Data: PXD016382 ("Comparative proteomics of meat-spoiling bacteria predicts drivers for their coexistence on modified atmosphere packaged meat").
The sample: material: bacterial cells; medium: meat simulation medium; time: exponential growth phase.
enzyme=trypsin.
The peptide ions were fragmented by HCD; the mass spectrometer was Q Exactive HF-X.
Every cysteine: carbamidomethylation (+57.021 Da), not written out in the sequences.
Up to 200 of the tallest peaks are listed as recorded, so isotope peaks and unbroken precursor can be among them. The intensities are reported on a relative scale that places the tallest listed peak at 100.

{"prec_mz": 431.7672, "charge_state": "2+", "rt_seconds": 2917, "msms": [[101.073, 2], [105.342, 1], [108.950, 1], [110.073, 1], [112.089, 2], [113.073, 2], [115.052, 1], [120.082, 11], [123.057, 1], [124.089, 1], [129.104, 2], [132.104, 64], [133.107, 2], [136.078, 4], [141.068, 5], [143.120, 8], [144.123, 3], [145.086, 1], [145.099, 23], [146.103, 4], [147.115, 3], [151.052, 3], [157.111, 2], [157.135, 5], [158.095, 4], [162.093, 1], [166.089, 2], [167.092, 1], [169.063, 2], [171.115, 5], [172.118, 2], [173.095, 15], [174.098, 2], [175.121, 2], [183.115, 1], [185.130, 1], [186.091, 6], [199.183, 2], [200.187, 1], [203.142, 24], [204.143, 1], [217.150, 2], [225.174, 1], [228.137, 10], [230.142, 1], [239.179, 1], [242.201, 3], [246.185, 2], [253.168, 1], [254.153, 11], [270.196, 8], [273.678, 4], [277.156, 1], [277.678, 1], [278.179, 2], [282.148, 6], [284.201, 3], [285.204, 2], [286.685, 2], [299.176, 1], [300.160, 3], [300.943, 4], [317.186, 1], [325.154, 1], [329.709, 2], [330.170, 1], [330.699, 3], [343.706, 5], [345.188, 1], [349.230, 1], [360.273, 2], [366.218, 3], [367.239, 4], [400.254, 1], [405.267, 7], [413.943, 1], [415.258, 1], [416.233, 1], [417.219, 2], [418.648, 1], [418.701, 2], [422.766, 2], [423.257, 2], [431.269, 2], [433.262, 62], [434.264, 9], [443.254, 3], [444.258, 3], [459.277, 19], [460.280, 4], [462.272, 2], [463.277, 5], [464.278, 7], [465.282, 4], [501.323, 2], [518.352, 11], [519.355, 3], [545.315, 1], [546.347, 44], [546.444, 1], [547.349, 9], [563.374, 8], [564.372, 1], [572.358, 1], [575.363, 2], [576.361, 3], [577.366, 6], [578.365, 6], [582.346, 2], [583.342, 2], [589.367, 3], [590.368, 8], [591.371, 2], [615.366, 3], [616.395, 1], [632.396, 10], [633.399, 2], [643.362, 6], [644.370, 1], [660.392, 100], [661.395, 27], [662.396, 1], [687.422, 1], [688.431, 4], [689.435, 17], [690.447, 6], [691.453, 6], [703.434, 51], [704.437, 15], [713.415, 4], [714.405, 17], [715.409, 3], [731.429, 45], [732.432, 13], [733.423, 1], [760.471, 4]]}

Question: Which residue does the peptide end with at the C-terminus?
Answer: Leucine or isoleucine, L/I.

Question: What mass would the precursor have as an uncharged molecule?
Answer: 861.520 Da, i.e. (m/z − 1.00728) × 2.

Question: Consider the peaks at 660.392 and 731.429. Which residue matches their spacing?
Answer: The distance between the peaks is 71.037, which fits the residue mass of alanine (A), 71.037.

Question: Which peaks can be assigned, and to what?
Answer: 112.089: Imm-R-NH3 | 132.104: y1 | 133.107: y1 13C | 136.078: Imm-Y | 158.095: NA-CO internal | 185.130: y2-H2O | 186.091: NA internal | 203.142: y2 | 204.143: y2 13C | 228.137: LN internal | 242.201: a2 | 253.168: b2-NH3 | 270.196: b2 | 273.678: b4^2 | 277.156: IY internal | 299.176: y3-H2O | 300.160: y3-NH3 | 317.186: y3 | 330.699: b5^2 | 366.218: b6^2 | 405.267: a3 | 416.233: b3-NH3 | 422.766: precursor-H2O^2 | 423.257: precursor-NH3^2 | 518.352: a4 | 519.355: a4 13C | 546.347: b4 | 547.349: b4 13C | 632.396: a5 | 633.399: a5 13C | 643.362: b5-NH3 | 644.370: b5-NH3 13C | 660.392: b5 | 661.395: b5 13C | 662.396: b5 13C2 | 703.434: a6 | 704.437: a6 13C | 713.415: b6-H2O | 714.405: b6-NH3 | 715.409: b6-NH3 13C | 731.429: b6 | 732.432: b6 13C

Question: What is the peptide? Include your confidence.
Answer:
#1 RIYLNAL (prob. 0.85)

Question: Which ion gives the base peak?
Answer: m/z 660.392: b5, the first 5 residues (RIYLN), charge 1+.